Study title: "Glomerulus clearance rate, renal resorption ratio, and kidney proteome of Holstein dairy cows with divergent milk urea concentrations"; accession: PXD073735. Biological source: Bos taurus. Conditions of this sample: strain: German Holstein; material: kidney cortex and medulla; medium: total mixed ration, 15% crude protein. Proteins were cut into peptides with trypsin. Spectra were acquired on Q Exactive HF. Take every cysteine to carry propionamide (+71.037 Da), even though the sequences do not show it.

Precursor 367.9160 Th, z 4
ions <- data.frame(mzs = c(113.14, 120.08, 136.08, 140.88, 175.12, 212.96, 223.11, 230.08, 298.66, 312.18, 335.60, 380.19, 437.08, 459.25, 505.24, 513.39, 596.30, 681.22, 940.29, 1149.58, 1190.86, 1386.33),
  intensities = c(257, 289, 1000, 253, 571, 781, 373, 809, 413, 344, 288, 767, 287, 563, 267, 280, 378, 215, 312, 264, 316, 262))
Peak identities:
* 175.12 = y(1) +R
* 312.18 = y(2) +H
* 459.25 = y(3) +F
* 596.30 = y(4) +H
* 298.66 = y(4)(2+)
* 380.19 = y(5)(2+) +Y
* 505.24 = y(7)(2+) +SY
* 230.08 = b(2) +DN
* 120.08 = immonium F
* 136.08 = immonium Y
Putative peptide: DNMVSYYHFHR
Confidence: 0.99
Also possible: none close
Mods: none; Elemental formula: C66H89N19O18S; Theoretical neutral mass: 1467.6354 Da; Bonds covered: 7 of 10; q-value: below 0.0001; Observed mass: 1467.635 Da; Order taken from the database: D1-N2, M3-V4, S5-Y6